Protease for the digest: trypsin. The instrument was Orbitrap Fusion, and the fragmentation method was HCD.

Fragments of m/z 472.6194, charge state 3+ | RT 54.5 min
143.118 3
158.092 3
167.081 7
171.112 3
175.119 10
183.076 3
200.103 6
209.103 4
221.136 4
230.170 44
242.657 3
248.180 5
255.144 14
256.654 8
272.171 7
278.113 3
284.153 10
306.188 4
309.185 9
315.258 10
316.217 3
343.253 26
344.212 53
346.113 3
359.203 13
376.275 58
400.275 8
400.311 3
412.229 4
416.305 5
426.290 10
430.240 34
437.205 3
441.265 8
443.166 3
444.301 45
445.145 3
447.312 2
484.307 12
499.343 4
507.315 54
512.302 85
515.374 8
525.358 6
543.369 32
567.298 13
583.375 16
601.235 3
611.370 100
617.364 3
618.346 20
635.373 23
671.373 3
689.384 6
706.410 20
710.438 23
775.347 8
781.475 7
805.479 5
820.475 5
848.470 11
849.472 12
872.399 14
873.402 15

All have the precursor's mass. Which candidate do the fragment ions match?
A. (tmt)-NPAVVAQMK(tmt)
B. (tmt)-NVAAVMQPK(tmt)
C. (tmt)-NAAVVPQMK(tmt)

(tmt)-NPAVVAQMK(tmt), option A.

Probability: 99%
Ion assignments: 143.118 -> int(AV-CO) | 171.112 -> int(AV) | 200.103 -> int(AQ) | 230.170 -> cleaved tag | 316.217 -> a1 | 344.212 -> b1 | 376.275 -> y1 | 441.265 -> b2 | 484.307 -> a3 | 507.315 -> y2 | 512.302 -> b3 | 583.375 -> a4 | 611.370 -> b4 | 617.364 -> y3-H2O | 618.346 -> y3-NH3 | 635.373 -> y3 | 689.384 -> y4-NH3 | 706.410 -> y4 | 710.438 -> b5 | 781.475 -> b6 | 805.479 -> y5